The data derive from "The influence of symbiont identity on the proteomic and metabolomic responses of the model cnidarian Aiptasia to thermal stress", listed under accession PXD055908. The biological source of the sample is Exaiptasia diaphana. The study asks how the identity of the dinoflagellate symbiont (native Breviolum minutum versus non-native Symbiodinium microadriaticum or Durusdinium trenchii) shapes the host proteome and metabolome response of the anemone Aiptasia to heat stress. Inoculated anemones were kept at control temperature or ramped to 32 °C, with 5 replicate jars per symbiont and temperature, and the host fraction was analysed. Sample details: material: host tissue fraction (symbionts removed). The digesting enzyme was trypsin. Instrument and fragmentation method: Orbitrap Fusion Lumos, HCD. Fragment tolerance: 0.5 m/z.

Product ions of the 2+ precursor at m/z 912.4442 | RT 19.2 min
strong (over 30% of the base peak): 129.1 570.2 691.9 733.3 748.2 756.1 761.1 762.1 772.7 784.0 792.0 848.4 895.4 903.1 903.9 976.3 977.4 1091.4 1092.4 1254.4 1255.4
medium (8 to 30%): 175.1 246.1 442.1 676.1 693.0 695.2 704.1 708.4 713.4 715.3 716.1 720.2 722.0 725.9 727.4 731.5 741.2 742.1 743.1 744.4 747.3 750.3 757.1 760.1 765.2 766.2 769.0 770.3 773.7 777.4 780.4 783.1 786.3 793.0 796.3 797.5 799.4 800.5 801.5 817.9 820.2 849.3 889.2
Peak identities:
* 175.1 = y(1)
* 246.1 = y(2)
* 442.1 = b(4)
* 570.2 = b(5)
* 691.9 = y(11)++
* 715.3 = b(6)-H2O
* 733.3 = b(6)
* 756.1 = y(12)++
* 761.1 = y(6)
* 792.0 = y(13)++
* 848.4 = b(7) or y(14)++
* 889.2 = y(7)
* 903.1 = precursor-H2O++
* 976.3 = y(8)
* 977.4 = y(8) M+1
* 1091.4 = y(9)
* 1092.4 = y(9) M+1
* 1254.4 = y(10)
* 1255.4 = y(10) M+1
Best hit: KLAEKYDSQQEEEAR
Confidence in the match: 99%
Modified residues: none | Formula: C76H122N22O30 | Monoisotopic mass: 1822.8697 Da | Matched intensity: 44% | Bond coverage: 10 of 14